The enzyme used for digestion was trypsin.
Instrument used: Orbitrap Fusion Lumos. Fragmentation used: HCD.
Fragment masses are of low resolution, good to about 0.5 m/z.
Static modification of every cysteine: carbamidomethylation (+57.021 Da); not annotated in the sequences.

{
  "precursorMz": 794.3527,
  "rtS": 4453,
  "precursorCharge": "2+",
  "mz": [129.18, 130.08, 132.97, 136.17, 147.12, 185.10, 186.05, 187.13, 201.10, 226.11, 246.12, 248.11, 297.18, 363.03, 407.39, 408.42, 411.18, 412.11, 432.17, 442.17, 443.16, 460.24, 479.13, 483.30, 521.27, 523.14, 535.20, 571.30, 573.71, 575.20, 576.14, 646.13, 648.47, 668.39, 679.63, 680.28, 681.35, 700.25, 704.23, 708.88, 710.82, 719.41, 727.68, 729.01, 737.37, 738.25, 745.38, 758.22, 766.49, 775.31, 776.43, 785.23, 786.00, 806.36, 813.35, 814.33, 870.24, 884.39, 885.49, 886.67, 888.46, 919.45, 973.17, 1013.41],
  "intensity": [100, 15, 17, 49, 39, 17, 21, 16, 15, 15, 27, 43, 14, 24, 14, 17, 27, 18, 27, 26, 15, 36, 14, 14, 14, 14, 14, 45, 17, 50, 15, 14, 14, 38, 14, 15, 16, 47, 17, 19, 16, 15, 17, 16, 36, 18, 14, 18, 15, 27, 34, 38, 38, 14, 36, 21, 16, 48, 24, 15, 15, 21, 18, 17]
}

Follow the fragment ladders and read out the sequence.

Neutral precursor mass: 1586.691 Da, from m/z 794.3527 at charge 2+.

Reading the y ions from the C-terminus, with water plus a proton (19.018) as the start:
y1 147.12: +128.10 = K/Q
y2 248.11: +100.99 = T
y3 411.18: +163.07 = Y
y4 571.30: +160.12 = C(+57.02)
y5 700.25: +128.95 = E
y6 813.35: +113.10 = L/I
y7 884.39: +71.04 = A
y8 1013.41: +129.02 = E
End of the y ladder to MH+: 574.29 = a stretch that the mass alone does not identify

b series, read from the N-terminus, beginning at a proton (1.007):
b 297.18: +296.17 = a stretch that the mass alone does not identify
b 460.24: +163.06 = Y
b 575.20: +114.96 = D
b 704.23: +129.03 = E
b 775.31: +71.08 = A
b 888.46: +113.15 = L/I

Result: (296.17 Da)YDEALECYT(K/Q), incomplete where a mass is shown. Read L as L or I.

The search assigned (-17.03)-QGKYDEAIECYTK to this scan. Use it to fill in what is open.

Gap 296.17 -> (-17.03)-QGK (296.148)
Calculated mass 1586.692 Da; observed 1586.691 Da.

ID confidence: very strong, 99%
Fragment assignments:
| m/z | ion |
|---|---|
| 147.12 | y1+ |
| 248.11 | y2+ |
| 411.18 | y3+ |
| 571.30 | y4+ |
| 700.25 | y5+ |
| 813.35 | y6+ |
| 407.39 | y6++ |
| 884.39 | y7+ |
| 1013.41 | y8+ |
| 297.18 | b3+ |
| 460.24 | b4+ |
| 575.20 | b5+ |
| 704.23 | b6+ |
| 775.31 | b7+ |
| 888.46 | b8+ |
| 442.17 | b4-H2O+ |
| 758.22 | b7-NH3+ |
| 432.17 | a4+ |
| 785.23 | p-H2O++ |
| 136.17 | immonium Y |
| 576.14 | b5+ isotope |
| 814.33 | y6+ isotope |
| 885.49 | y7+ isotope |